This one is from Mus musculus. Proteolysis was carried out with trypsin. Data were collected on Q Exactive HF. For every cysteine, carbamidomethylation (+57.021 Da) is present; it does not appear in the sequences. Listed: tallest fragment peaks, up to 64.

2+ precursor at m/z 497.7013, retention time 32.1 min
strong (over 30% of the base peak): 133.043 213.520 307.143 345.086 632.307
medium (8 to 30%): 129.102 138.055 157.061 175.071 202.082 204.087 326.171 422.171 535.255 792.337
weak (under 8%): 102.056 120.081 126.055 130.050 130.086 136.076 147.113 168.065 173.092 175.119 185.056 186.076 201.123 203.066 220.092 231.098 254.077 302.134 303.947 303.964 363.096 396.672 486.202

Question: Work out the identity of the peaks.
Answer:
y5 632.307
imm(C(cam)) 133.043
y2 307.143
b3-H2O 345.086
a2 175.071
y3 422.171
y1-H2O 129.102
y4 535.255
int. PLD 326.171
y6 792.337
y1 147.113
b2 203.066
y6++ 396.672
b2-H2O 185.056
int. CPLD 486.202
y1-NH3 130.086
b3 363.096

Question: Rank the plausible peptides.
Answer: DSCPLDCK (confidence 99%)

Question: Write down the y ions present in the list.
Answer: y1, y2, y3, y4, y5 and y6.